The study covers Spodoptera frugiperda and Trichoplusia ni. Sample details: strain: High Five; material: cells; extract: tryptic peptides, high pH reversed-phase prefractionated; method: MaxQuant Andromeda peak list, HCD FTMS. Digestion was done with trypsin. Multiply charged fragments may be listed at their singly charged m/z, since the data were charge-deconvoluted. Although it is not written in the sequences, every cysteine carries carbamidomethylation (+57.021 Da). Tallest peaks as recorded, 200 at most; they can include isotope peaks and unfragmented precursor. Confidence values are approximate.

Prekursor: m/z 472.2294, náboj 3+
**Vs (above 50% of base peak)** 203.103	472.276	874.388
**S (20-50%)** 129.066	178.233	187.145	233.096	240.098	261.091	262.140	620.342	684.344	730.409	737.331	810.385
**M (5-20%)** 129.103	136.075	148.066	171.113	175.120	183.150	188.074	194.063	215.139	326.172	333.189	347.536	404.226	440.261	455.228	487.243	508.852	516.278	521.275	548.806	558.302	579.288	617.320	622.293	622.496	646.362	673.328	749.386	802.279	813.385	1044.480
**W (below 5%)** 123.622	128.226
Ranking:
  EQLAVHDAM[Oxidation]ASAR	99%
PTMs: oxidation on M9; Chemical formula: C57H95N19O21S; Calculated mass: 1413.6671 Da; Error: -0.5 ppm; Neutral mass: 1413.666 Da; Residues whose order the peaks leave open: E1-Q2, A4-V5, A8-M9, S11-A12
Labelled peaks:
175.120 y1
240.098 b2-H2O
333.189 y3
404.226 y4
558.302 y6-CH4SO
579.288 y11^2
622.293 y6
673.328 y7-CH4SO
737.331 y7
810.385 y8-CH4SO
874.388 y8
1044.480 y10